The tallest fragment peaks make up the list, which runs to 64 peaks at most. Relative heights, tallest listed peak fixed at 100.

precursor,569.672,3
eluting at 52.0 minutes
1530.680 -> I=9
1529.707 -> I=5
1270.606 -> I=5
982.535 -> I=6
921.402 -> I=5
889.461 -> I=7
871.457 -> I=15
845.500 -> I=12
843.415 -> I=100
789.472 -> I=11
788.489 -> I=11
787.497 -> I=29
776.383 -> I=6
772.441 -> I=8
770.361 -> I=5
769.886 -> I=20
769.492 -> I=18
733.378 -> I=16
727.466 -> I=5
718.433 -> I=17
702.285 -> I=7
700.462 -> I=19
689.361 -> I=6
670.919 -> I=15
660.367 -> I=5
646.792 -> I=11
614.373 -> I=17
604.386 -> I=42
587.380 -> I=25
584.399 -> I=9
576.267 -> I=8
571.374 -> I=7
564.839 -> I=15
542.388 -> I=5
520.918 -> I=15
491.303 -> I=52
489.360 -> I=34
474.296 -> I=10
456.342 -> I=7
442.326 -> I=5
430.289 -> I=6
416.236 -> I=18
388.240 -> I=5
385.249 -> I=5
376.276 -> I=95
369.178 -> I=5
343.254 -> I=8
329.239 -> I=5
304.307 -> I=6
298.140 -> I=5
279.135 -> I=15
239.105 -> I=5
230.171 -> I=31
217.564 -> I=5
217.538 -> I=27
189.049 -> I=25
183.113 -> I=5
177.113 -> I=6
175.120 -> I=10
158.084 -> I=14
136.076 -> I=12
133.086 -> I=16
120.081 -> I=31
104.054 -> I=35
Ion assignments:
imm. M 104.05
whole tag 230.17
b1 343.25
y1 376.28
b2 474.30
y2 489.36
b3 587.38
y3 604.39
b4 700.46
y4 718.43
b5-H2O 769.49
y5-NH3 772.44
b5 787.50
y5 789.47
Putative IDs: {"(tmt)-LMLISMANDLK(tmt)": "99%"}
Modifications: a TMT 6/10/11-plex tag on the N-terminus and a TMT 6/10/11-plex tag on K11
Molecular formula: C70[13C]8H137N15[15N]2O20S2
Explained intensity: 38%
Source protein: Dehydrogenase/reductase 7 (Dhrs7, D4A0T8)
Residues: 272-282
Species: Rattus norvegicus
Neutral mass: 1705.994 Da
Order not shown by the fragments: none

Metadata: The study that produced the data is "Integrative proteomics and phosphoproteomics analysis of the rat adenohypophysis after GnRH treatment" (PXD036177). The analysed material came from Rattus norvegicus. Conditions of this sample: material: adenohypophysis; multiplexed conditions: negative control and GnRH (gonadorelin) treated. For digestion, trypsin was used. Acquired on Q Exactive HF with HCD.